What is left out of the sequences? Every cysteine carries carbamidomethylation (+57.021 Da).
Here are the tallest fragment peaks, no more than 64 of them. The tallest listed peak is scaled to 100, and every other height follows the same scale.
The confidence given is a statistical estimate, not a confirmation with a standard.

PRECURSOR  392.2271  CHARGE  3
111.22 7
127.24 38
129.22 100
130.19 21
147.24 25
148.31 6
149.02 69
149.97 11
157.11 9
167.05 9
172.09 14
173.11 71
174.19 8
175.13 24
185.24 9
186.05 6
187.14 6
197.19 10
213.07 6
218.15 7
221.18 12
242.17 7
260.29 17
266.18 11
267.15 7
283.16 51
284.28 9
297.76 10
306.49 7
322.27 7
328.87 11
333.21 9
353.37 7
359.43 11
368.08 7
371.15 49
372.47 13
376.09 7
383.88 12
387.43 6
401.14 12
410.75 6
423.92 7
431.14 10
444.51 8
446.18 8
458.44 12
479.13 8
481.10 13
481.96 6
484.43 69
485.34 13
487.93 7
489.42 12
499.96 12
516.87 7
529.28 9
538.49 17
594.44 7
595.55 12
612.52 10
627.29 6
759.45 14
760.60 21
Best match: TVSKDDAVVLK
How sure: 0.99
Alternatives: none in contention
Modifications: none | Molecular formula: C51H91N13O18 | Calculated monoisotopic mass: 1173.6605 Da | Error: -0.9 ppm | Explained intensity: 27% | Bond coverage: 6 of 10 | Protein match: ATP-dependent Clp protease ATP-binding subunit ClpA (clpA, A0A1S1P5W2) | Protein positions: 454-464 | Protein's organism: Methylorubrum extorquens | Neutral mass: 1173.659 Da
Peak labels: 129.22 is y1-H2O | 147.24 is y1 | 173.11 is a2 | 242.17 is y2-H2O | 260.29 is y2 | 266.18 is b5++ | 359.43 is y3 or b7++ | 444.51 is y8++ | 458.44 is y4 or b9++ | 487.93 is y9++ | 759.45 is y7

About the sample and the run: Derived from Methylorubrum extorquens PA1. Conditions of this sample: strain: PA1; material: bacterial cells. Cleavage enzyme: trypsin. Instrument and fragmentation method: Orbitrap Fusion, HCD. Low-resolution MS/MS; allow 0.5 m/z on fragment masses.